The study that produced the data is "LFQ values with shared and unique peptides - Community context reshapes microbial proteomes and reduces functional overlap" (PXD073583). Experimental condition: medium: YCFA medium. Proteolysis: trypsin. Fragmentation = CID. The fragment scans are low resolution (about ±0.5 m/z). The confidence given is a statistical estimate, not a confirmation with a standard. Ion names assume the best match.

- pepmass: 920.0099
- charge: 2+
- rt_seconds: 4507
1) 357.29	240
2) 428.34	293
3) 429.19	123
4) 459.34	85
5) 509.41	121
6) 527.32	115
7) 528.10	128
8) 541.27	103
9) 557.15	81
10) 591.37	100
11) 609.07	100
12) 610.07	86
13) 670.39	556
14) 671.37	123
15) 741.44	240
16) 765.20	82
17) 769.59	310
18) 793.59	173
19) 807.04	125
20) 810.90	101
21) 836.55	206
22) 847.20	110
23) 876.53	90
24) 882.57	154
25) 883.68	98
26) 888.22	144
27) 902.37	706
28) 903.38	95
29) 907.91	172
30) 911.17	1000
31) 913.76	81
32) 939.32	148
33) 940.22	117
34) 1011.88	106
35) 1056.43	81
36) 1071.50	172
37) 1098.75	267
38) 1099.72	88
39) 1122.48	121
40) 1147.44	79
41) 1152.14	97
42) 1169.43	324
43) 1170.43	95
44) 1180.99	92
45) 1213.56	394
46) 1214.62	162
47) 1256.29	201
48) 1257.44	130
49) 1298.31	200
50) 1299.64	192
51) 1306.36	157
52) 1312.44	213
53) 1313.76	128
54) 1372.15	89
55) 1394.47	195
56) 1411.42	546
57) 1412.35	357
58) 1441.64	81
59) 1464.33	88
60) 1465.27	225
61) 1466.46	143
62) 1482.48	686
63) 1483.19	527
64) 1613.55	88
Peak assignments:
ion	m/z
prec-H2O++	911.17
b(14)	1482.48
y(6)	670.39
b(13)	1411.42
y(11)	1213.56
b(13) M+1	1412.35
b(11)	1169.43
y(7)	769.59
y(4)	428.34
y(10)	1098.75
y(3)	357.29
b(7)	741.44
y(11) M+1	1214.62
y(8)	882.57
b(9)-H2O	939.32
y(15)++	807.04
y(6) M+1	671.37
b(5)-H2O	509.41
b(5)	527.32
y(5)	541.27
y(8) M+1	883.68
b(11) M+1	1170.43
y(10) M+1	1099.72
y(13)	1441.64
Possible sequences:
* LIGNEVDSELVELAPIK [99%]
Elemental formula: C82H139N19O28
Precursor mass error: +0.8 ppm
Cleavages seen: 11 of 16
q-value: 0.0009
From protein: Multiple sugar transport system substrate-binding protein (SAMN02745229_00753, A0A1M5UV39)
Measured neutral mass: 1838.005 Da